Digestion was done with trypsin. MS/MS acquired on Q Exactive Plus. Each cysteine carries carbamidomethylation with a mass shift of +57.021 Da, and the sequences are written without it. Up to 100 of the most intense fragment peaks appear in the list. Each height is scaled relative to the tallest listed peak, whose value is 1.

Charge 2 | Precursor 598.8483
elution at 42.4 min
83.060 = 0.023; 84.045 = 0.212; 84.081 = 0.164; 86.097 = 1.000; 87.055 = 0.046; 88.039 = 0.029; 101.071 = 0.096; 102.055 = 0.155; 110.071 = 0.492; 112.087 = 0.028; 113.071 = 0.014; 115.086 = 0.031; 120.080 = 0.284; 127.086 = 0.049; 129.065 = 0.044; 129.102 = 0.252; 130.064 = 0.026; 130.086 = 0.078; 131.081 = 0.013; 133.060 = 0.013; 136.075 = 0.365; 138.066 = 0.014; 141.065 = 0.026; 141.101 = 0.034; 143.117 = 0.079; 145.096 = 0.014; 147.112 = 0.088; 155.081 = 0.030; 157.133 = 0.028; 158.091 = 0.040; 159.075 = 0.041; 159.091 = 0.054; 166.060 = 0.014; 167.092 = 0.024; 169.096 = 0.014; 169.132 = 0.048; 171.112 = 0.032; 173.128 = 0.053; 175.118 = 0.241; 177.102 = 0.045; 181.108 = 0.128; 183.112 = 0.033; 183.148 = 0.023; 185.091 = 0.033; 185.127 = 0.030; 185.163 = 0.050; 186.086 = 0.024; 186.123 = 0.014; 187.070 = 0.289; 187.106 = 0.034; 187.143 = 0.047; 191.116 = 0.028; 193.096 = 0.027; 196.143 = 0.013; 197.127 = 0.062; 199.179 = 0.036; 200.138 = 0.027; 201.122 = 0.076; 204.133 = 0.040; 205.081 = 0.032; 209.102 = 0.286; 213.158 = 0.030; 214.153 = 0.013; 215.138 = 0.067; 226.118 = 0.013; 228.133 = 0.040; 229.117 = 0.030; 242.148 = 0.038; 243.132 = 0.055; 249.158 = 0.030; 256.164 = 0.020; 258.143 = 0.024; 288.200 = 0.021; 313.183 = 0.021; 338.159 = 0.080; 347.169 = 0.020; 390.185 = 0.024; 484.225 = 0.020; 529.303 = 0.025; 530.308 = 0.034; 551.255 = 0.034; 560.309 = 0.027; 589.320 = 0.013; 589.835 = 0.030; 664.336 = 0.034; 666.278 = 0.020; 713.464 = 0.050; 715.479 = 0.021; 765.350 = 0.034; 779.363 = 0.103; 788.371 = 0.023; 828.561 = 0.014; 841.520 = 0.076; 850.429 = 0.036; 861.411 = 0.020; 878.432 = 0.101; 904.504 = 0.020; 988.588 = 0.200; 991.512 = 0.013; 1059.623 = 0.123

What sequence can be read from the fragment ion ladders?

The uncharged mass of the precursor at m/z 598.8483 (2+) is 1195.682 Da.

y-ion series, C-terminus onward, starting at 19.018 (water plus a proton):
y1 175.118: +156.100 = R
y2 288.200: +113.082 = L/I
y 713.464: +425.264 = an unread stretch
y 841.520: +128.056 = Q
y 988.588: +147.068 = F
y 1059.623: +71.035 = A
Difference between MH+ and the last y ion: 137.07 = H

Stepping through the b ions from the N-terminus, beginning from a proton (1.007):
b2 209.102: +208.095 = a gap (could be A + H, in either order)
b4 484.225: +275.123 = a gap (could be F + Q, or K + M(+15.99), in either order)

So far the sequence reads HAFQ(425.264 Da)LR, with masses in place of the unread parts. Mass does not tell L from I, so L stands for either.

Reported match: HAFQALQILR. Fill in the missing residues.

ALQI accounts for the 425.264 gap (calc. 425.264).
The whole peptide comes to 1195.683 Da, against 1195.682 measured.

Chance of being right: 99%
Matched peaks:
84.05: imm(Q-17)
86.10: imm(L/I)
101.07: imm(Q)
110.07: imm(H)
112.09: imm(R-17)
120.08: imm(F)
157.13: internal-AL-28
158.09: y1-17
175.12: y1
181.11: a2
185.13: internal-AL
209.10: b2
214.15: internal-LQ-28
242.15: internal-LQ
288.20: y2
313.18: internal-QAL
338.16: b3-18
347.17: internal-AFQ
484.23: b4
589.84: precursor-18^2
713.46: y6
841.52: y7
988.59: y8
1059.62: y9